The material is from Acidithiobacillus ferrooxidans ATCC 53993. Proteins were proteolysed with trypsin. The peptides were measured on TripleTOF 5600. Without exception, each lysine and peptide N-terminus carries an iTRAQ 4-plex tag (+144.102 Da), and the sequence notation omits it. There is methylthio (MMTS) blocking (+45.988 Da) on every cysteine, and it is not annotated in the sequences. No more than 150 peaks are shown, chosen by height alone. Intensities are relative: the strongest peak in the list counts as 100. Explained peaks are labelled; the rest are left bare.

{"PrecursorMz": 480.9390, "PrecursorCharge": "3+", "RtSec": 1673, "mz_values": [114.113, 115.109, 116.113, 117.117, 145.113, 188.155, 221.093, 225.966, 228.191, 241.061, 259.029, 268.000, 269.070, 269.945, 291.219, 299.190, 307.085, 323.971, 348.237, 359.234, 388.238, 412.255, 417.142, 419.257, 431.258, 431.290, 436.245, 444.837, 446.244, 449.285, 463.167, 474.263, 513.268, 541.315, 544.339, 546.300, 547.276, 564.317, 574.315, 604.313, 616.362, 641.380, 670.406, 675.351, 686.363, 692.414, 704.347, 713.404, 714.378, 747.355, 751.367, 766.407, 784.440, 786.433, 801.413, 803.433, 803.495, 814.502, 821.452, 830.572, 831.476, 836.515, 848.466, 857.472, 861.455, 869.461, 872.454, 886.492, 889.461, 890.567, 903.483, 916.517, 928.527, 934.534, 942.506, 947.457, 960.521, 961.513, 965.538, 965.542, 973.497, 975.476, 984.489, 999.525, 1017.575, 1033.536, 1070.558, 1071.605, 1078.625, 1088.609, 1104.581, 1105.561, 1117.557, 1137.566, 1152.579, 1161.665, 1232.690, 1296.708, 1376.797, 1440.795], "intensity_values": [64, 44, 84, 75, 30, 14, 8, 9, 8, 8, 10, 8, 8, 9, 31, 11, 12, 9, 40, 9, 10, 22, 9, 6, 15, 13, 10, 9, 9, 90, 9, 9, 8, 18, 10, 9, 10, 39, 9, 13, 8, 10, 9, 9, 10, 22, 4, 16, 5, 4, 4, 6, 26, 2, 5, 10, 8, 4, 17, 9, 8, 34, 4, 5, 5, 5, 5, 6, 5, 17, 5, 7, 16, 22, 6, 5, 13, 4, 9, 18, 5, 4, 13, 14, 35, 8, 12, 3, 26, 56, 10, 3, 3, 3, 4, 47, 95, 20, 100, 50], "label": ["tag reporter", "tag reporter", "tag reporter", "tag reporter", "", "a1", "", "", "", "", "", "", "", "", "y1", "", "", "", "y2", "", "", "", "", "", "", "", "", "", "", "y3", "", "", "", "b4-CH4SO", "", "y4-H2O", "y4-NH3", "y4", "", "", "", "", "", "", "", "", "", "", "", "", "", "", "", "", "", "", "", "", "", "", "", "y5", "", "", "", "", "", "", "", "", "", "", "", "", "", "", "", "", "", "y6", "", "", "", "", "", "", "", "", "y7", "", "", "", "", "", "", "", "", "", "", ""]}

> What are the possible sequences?
AM(+15.99)LEKDTGK [0.99]

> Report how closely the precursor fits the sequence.
The error is -4.7 ppm relative to the theoretical m/z of 480.9413.